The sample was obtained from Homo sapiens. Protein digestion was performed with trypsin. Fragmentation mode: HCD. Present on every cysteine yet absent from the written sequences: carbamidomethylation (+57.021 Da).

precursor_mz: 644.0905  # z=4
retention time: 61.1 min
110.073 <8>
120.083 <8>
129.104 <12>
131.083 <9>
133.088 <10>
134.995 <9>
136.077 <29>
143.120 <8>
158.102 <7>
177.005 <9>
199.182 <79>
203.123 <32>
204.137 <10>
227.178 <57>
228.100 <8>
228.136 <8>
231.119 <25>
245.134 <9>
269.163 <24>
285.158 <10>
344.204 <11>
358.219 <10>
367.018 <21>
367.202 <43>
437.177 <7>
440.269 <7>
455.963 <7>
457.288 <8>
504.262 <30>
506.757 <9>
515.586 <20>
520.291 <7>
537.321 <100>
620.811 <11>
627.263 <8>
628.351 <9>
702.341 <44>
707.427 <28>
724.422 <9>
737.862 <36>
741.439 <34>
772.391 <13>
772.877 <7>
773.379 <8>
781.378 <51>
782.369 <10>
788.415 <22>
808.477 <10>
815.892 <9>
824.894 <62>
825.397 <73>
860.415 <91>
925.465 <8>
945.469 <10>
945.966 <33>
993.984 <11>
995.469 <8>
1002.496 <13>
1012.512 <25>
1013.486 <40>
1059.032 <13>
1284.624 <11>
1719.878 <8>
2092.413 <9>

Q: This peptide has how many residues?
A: Length: 24 residues.

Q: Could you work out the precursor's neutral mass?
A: 2572.333 Da, i.e. (m/z − 1.00728) × 4.

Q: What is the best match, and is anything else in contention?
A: ILMVLNGLASSAYN[Deamidated]ISHNAVHYGK
Confidence: near certain

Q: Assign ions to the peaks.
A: 204.137 -> y2, 367.202 -> y3, 504.262 -> y4, 788.415 -> y7, 925.465 -> y8, 1012.512 -> y9, 506.757 -> y9^2, 620.811 -> y11^2, 702.341 -> y12^2, 737.862 -> y13^2, 781.378 -> y14^2, 824.894 -> y15^2, 860.415 -> y16^2, 945.469 -> y18^2, 1002.496 -> y19^2, 1059.032 -> y20^2, 227.178 -> b2, 358.219 -> b3, 457.288 -> b4, 741.439 -> b7, 129.104 -> y1-18, 995.469 -> y9-17, 772.877 -> y14-17^2, 815.892 -> y15-18^2, 993.984 -> y19-17^2, 724.422 -> b7-17, 199.182 -> a2, 203.123 -> int. MV-28, 228.136 -> int. LN, 231.119 -> int. MV, 245.134 -> int. LM, 285.158 -> int. LNG, 344.204 -> int. LMV, 110.073 -> H immonium, 136.077 -> Y immonium, 773.379 -> y14-17^2+i, 825.397 -> y15^2+i

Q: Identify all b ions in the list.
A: b2, b3, b4 and b7.

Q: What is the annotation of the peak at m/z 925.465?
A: Assignment for m/z 925.465: y8, i.e. the last 8 residues (HNAVHYGK), charge 1+.